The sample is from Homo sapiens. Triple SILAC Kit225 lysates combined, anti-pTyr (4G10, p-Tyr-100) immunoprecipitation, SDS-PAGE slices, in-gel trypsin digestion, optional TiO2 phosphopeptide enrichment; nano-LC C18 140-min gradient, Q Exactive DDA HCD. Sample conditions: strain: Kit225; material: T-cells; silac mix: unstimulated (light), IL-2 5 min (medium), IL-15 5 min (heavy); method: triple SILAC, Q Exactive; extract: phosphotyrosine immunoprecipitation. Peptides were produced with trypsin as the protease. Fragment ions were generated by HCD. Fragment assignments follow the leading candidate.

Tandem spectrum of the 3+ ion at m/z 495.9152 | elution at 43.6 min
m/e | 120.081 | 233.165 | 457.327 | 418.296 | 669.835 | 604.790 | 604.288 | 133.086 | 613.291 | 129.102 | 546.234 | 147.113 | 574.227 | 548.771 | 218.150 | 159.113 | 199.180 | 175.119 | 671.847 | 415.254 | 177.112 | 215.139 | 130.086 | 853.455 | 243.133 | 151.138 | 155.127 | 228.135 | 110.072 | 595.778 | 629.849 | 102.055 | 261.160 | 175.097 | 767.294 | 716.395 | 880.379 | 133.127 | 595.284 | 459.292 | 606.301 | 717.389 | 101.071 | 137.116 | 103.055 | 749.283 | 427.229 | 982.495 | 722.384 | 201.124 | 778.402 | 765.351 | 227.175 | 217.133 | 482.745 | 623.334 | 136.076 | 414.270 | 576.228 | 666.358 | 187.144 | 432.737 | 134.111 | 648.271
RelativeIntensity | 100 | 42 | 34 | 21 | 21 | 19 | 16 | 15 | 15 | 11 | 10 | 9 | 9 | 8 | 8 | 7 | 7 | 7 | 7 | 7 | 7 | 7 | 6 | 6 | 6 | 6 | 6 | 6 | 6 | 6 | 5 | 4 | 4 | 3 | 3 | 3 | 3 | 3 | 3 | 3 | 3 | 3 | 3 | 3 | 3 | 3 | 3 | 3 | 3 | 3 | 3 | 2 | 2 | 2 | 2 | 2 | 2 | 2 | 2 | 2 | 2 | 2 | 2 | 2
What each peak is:
* 101.071 = imm(Q)
* 102.055 = imm(E)
* 110.072 = imm(H)
* 120.081 = imm(F)
* 129.102 = y1-H2O
* 130.086 = y1-NH3
* 147.113 = y1
* 201.124 = y2-NH3
* 215.139 = int LE-CO
* 218.150 = y2
* 233.165 = a2
* 243.133 = int LE
* 261.160 = b2
* 427.229 = y7²⁺
* 459.292 = y4
* 482.745 = y8-H2O²⁺
* 548.771 = y9²⁺
* 604.288 = y10-H2O²⁺
* 604.790 = y10-H2O²⁺ iso1
* 613.291 = y10²⁺
* 669.835 = y11²⁺
* 716.395 = y6
* 853.455 = y7
* 982.495 = y8
Best match: FLENEHQ[Deamidated]QLQAK (55%); FLENEHQQ[Deamidated]LQAK (45%)
The doubt is over which residue is modified.
Protein's organism: Homo sapiens
Neutral mass: 1484.724 Da